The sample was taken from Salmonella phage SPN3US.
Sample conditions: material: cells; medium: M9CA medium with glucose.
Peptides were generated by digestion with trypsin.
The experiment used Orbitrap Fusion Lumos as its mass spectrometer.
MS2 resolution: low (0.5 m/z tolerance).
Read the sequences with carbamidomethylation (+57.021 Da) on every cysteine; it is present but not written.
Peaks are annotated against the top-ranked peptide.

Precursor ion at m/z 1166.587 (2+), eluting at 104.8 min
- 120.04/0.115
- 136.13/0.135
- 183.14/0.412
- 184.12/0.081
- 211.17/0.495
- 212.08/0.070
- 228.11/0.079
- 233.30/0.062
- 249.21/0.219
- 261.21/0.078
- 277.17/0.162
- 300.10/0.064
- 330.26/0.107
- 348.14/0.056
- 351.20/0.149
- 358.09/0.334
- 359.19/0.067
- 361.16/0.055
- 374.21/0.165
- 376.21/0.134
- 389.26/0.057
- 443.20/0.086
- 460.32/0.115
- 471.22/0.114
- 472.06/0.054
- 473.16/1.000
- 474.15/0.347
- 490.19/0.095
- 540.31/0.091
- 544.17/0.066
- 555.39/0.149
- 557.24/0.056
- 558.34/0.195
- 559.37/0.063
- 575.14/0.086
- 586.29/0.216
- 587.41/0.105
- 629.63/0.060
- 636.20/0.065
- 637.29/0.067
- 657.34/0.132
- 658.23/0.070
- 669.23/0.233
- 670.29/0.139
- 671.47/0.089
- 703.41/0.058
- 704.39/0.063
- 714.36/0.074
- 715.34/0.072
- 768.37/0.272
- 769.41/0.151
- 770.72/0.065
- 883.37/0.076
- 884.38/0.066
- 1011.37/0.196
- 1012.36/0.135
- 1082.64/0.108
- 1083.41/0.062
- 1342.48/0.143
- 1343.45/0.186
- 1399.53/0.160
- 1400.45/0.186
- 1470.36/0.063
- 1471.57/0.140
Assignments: 120.04 -> immonium F, 136.13 -> immonium Y, 249.21 -> a2, 277.17 -> b2, 351.20 -> y3, 374.21 -> b3, 555.39 -> y5, 669.23 -> y6, 768.37 -> y7, 769.41 -> y7 M+1, 883.37 -> y8, 1011.37 -> y10, 1012.36 -> y10 M+1, 1082.64 -> y11, 1342.48 -> y13, 1399.53 -> y14
Possible identities:
#1 LYPLFDIAGPYAGADVNGFGFK (0.99)
PTMs: none
Elemental formula: C113H158N24O30
Theoretical neutral mass: 2331.1576 Da
Cleavages seen: 11 of 21
Precursor neutral mass: 2331.159 Da
Order taken from the database: L1-Y2, L4-A8, P10-Y11, G13-A14, G18-F19, G20-K22